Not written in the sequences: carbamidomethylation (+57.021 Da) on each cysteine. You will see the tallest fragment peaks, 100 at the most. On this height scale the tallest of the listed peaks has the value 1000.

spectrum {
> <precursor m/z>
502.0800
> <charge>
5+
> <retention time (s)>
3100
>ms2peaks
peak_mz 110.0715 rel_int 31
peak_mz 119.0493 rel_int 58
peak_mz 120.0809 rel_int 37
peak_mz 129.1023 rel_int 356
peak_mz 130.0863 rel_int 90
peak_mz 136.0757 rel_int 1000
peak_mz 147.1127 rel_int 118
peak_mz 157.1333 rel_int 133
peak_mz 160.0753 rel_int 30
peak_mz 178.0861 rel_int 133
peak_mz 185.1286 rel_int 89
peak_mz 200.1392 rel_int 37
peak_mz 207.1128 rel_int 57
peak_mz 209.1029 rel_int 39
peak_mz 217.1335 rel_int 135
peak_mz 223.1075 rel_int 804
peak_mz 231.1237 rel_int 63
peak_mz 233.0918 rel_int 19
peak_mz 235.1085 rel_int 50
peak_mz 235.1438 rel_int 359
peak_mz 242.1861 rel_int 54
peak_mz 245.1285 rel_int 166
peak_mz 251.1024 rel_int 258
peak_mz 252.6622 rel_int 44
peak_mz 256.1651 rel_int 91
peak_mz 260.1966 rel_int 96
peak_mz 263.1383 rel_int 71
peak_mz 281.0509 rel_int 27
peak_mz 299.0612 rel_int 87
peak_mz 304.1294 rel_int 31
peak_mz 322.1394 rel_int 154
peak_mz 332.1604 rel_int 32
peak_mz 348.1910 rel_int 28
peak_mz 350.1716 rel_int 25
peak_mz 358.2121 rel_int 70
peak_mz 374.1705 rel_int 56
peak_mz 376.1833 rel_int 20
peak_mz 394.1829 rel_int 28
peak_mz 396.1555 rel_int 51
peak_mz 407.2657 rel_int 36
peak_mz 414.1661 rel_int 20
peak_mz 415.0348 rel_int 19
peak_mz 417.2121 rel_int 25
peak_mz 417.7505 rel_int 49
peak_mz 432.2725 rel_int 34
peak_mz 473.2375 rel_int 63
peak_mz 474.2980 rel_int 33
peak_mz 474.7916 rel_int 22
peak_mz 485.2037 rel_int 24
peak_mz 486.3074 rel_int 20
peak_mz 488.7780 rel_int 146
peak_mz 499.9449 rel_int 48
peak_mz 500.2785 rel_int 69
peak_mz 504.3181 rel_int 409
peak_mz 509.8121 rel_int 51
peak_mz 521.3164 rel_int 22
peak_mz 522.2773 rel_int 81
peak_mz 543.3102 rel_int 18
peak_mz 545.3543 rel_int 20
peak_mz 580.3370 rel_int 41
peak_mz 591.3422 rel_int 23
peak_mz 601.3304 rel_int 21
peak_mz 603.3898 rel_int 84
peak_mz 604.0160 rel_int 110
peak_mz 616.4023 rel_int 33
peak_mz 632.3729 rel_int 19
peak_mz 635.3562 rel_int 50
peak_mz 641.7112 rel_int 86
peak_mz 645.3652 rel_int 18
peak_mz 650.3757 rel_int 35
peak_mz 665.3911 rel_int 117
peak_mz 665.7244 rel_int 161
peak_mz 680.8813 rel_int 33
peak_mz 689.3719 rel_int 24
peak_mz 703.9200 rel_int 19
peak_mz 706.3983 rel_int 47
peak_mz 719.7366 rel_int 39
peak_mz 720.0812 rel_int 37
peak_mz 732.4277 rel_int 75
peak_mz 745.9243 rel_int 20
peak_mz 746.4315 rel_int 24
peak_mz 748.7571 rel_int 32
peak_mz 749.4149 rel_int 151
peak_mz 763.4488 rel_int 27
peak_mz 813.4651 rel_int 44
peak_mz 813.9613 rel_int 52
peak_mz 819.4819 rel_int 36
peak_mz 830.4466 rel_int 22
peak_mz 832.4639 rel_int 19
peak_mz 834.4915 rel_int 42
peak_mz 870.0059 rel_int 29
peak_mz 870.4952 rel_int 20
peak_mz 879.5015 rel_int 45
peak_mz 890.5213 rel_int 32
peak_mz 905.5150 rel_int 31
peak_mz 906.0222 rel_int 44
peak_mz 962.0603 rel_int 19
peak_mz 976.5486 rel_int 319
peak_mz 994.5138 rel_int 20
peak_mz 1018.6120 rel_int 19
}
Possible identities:
* VYSYALALKHANAKPFEVPFLK	high
Mods: none
Chemical formula: C122H184N28O29
Monoisotopic mass: 2505.3784 Da
Precursor error: -5.9 ppm
Explained intensity: 82%
Bonds covered: 18 of 21
Species: Homo sapiens
Residues the ladder does not order: V1-Y2, N12-K14
Peak assignments:
| m/z | ion |
|---|---|
| 136.0757 | imm. Y |
| 223.1075 | internal YS-CO |
| 504.3181 | y4 |
| 235.1438 | a2 |
| 129.1023 | y1-H2O |
| 976.5486 | y8 |
| 251.1024 | internal YS |
| 245.1285 | b2-H2O |
| 665.7244 | y18(3+) M+1 |
| 322.1394 | internal SYA |
| 749.4149 | y13(2+) |
| 488.7780 | y8(2+) |
| 157.1333 | internal AL-CO |
| 147.1127 | y1 |
| 665.3911 | y18(3+) |
| 604.0160 | y16(3+) |
| 260.1966 | y2 |
| 256.1651 | internal ALA |
| 130.0863 | y1-NH3 |
| 185.1286 | internal AL |
| 641.7112 | y17(3+) |
| 603.3898 | y5 |
| 732.4277 | y6 |
| 263.1383 | b2 |
| 358.2121 | internal PFL |
| 500.2785 | y13(3+) M+1 |
| 473.2375 | internal PFEV |
| 207.1128 | internal YA-CO |
| 374.1705 | internal PFE |
| 242.1861 | y2-H2O |
| 813.9613 | y14(2+) M+1 |
| 396.1555 | internal YSY-H2O |
| 235.1085 | internal YA |
| 499.9449 | y13(3+) |
| 879.5015 | y7 |
| 813.4651 | y14(2+) |
| 252.6622 | y4(2+) |
| 906.0222 | y16(2+) M+1 |
| 580.3370 | y15(3+) |
| 719.7366 | y19(3+) |
| 209.1029 | internal HA |
| 120.0809 | imm. F |
| 200.1392 | internal AK |
| 407.2657 | y3 |
| 680.8813 | y12(2+) |
| 332.1604 | b3-H2O |
| 748.7571 | y20(3+) |
| 304.1294 | internal SYA-H2O |
| 110.0715 | imm. H |
| 905.5150 | y16(2+) |
| 870.0059 | y15(2+) |
| 348.1910 | internal YAL |
| 394.1829 | internal HANA |
| 350.1716 | b3 |
| 485.2037 | internal YSYA |
| 376.1833 | internal FEV |
| 414.1661 | internal YSY |
| 486.3074 | y4-H2O |
| 233.0918 | internal YS-H2O |
| 962.0603 | y17(2+) |
| 645.3652 | y11(2+) |

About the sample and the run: Sampled organism(s): Homo sapiens. Digestion was done with trypsin. Fragmentation type: HCD.